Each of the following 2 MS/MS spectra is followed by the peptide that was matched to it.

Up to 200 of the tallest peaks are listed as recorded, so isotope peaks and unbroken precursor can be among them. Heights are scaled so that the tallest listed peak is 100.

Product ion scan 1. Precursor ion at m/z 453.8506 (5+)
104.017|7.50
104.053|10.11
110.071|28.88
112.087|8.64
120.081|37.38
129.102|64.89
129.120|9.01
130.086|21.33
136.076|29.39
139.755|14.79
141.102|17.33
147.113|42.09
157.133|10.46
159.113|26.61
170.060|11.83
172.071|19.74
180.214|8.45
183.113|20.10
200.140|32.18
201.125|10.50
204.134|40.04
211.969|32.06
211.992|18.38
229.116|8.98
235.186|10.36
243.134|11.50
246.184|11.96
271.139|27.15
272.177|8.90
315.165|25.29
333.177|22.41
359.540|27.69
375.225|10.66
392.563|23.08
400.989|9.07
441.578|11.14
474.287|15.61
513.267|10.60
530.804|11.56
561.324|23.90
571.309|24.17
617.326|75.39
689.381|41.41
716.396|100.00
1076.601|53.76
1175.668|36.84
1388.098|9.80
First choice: RRPRPNVAEVM(ox)NIVGNIEGK
Assignment confidence: 90%
Chemical formula: C95H165N33O29S
Theoretical neutral mass: 2264.2172 Da
Bond coverage: 9 of 19
Protein's organism: Bacillus subtilis
Interpreted peaks: 104.053 is immonium M, 112.087 is immonium R-NH3, 129.102 is y1-H2O+, 130.086 is y1-NH3+, 147.113 is y1+, 172.071 is GN internal, 201.125 is EV-CO internal, 204.134 is y2+, 229.116 is EV internal, 243.134 is IE internal, 271.139 is VGN internal, 315.165 is y3-H2O+, 333.177 is y3+, 359.540 is b9+++, 392.563 is b10+++, 441.578 is b11+++, 474.287 is b8++, 617.326 is y6+, 716.396 is y7+, 1076.601 is b9+, 1175.668 is b10+

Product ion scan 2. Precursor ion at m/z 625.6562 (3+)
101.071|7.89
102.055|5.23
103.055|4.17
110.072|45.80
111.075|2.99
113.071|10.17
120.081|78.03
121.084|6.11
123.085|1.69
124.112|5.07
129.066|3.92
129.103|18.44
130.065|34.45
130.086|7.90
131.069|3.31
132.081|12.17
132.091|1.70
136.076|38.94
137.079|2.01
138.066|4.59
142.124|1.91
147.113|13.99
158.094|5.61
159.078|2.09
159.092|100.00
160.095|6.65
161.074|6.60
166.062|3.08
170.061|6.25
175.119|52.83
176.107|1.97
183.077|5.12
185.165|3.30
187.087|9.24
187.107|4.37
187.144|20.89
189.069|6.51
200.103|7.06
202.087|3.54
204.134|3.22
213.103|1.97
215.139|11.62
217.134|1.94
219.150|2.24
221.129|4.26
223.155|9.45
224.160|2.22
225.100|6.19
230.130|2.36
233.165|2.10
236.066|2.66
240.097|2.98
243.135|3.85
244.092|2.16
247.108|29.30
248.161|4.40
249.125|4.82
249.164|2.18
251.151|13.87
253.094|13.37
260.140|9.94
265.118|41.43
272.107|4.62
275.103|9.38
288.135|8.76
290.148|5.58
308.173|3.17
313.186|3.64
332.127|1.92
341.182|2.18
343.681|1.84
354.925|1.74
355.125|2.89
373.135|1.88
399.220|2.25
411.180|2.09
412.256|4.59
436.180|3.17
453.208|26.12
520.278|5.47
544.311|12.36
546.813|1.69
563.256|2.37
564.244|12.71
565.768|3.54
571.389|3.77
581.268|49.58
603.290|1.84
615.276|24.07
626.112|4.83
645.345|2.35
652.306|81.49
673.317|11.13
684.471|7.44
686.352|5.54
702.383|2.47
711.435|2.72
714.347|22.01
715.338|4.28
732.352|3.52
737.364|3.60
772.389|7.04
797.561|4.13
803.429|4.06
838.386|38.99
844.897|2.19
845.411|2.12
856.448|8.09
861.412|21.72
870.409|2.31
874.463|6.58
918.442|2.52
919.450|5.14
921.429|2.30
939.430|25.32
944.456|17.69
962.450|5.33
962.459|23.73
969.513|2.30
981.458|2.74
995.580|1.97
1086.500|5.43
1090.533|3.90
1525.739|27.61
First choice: GMTLEAGDIIATGTPSGVGK
Assignment confidence: 90%
Chemical formula: C79H135N21O29S
Theoretical neutral mass: 1873.9455 Da
Bond coverage: 9 of 19
Protein's organism: Bacillus subtilis
Interpreted peaks: 102.055 is immonium E, 129.103 is y1-H2O+, 130.086 is y1-NH3+, 147.113 is y1+, 161.074 is a2+, 187.107 is y2-NH3+, 189.069 is b2+, 204.134 is y2+, 272.107 is b3-H2O+, 544.311 is y6+, 603.290 is b6+, 645.345 is y7+, 702.383 is y8+, 803.429 is y9+, 856.448 is y10-H2O+, 870.409 is b9-H2O+, 874.463 is y10+

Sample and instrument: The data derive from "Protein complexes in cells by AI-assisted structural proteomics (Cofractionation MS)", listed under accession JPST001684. Sample source (organism): Bacillus subtilis subsp. subtilis str. 168. Proteolysis was carried out with trypsin. Measured on Q Exactive.